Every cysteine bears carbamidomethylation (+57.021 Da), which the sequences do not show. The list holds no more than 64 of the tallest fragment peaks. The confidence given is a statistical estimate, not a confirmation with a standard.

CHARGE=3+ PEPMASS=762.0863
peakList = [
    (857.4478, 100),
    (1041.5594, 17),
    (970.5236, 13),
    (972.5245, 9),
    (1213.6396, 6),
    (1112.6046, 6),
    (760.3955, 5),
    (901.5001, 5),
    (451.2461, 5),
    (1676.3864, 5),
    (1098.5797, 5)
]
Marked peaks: 760.3955 [y8] | 857.4478 [y9] | 970.5236 [y10] | 1041.5594 [y11] | 1112.6046 [y12] | 1213.6396 [y13] | 901.5001 [b9] | 451.2461 [b9++] | 972.5245 [b10]
Top hit: GRSPFTLAAAVTAALPGAEVTGAR
Certainty: 90%
Other possibilities: none
Mods: none | Molecular formula: C100H166N30O31 | Explained intensity: 95% | Order not fixed by the main ion series: G1-A9, G17-R24

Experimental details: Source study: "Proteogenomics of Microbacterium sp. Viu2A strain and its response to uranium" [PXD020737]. Sampled organism(s): Microbacterium sp. Experimental condition: strain: Viu2A. Proteins were cut into peptides with trypsin. MS instrument: Q Exactive HF.